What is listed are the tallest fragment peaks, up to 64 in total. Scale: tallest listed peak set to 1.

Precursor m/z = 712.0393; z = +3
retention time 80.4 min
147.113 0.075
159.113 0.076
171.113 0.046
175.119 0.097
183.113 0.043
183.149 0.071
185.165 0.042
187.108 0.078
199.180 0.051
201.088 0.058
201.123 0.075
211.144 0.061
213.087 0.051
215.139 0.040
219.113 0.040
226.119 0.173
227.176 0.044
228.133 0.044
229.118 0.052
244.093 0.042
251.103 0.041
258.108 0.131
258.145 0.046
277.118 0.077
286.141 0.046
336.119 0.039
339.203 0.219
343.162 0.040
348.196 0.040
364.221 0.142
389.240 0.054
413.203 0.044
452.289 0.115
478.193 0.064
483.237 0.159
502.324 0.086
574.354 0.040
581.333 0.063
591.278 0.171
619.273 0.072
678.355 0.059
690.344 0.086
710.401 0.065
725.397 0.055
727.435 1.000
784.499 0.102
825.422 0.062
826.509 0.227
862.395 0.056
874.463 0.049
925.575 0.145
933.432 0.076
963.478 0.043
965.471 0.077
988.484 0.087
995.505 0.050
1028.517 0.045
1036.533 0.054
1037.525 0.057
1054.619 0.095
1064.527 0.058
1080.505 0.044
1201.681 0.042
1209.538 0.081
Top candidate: AADYGIVGDAFEVVPQLIEK, probability 0.99
Modified residues: none
Molecular formula: C98H152N22O31
Monoisotopic mass: 2133.0994 Da
Mass error: -1.6 ppm
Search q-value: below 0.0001
Fragment assignments: y6 727.435; y7 826.509; int. PQL 339.203; int. PQ 226.119; b6 591.278; y8 925.575; y6++ 364.221; b3 258.108; int. PQLI 452.289; y9 1054.619; b7 690.344; y4 502.324; b12 1209.538; int. FE 277.118; b10 933.432; int. EV-CO 201.123; y1 147.113; b5 478.193; int. PQLIE 581.333; b9 862.395; y3 389.240; int. EV 229.118; int. LI-CO 199.180; y2-H2O 258.145; int. GI 171.113; b11 1080.505; int. LI 227.176; y10 1201.681; int. GDA 244.093; int. AF 219.113; int. VGDA 343.162; int. DYG 336.119

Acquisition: Species sampled: Maribacter sp. MAR_2009_72. Digestion was done with trypsin. Measured on Q Exactive HF (HCD).